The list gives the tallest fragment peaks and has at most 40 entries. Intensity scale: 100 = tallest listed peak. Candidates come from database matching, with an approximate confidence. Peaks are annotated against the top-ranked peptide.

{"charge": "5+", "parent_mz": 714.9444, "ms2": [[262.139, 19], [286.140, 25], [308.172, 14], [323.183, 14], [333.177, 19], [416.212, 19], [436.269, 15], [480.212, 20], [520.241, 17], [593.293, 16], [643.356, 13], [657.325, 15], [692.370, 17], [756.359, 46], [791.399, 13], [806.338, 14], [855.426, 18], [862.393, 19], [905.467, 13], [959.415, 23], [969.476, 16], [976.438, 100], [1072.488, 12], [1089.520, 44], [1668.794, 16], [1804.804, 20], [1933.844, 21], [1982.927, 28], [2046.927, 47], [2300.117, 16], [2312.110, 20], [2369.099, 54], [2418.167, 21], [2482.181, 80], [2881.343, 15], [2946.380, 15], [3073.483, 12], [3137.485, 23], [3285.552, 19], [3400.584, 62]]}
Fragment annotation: {"y2+": 262.139, "b3+": 286.140, "int(LGH)": 308.172, "int(GHK)": 323.183, "y3+": 333.177, "y4-CH4SO+": 416.212, "int(LGHK)": 436.269, "y4+": 480.212, "int(DFKE)": 520.241, "y5+": 593.293, "y6+": 756.359, "y7+": 855.426, "b8+": 862.393, "y8-CH4SO+": 905.467, "b9-NH3+": 959.415, "y8+": 969.476, "b9+": 976.438, "b10-NH3+": 1072.488, "b10+": 1089.520, "y14+": 1804.804, "y15+": 1933.844, "y16-CH4SO+": 1982.927, "y16+": 2046.927, "y19+": 2369.099, "y20-CH4SO+": 2418.167, "y20+": 2482.181, "y24+": 2881.343, "y25-CH4SO+": 2946.380, "b26-H2O+": 3073.483, "y27+": 3285.552, "y28+": 3400.584}
Proposed sequence: GIDFKEDGNILGHKLEYNYNSH(+57.02)NVYIM(+15.99)ADK
Confidence in the match: low
Not ruled out: GIDFKEDGNILGH(+57.02)KLEYNYNSHNVYIM(+15.99)ADK - very low; GIDFKEDGNILGHK(+57.02)LEYNYNSHNVYIM(+15.99)ADK - very low
Too few site-determining ions to place the modification firmly.
Precursor neutral mass: 3569.686 Da

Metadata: The sample comes from Verticillium dahliae JR2. Experimental condition: strain: JR2; material: mycelium; medium: potato dextrose medium; time: 5 days growth; extract: GFP-Trap pull-down eluate. The enzyme used for digestion was trypsin. For these measurements the instrument was Q Exactive HF. The peak lists were processed by MaxQuant, which moves fragments of known charge to their 1+ m/z.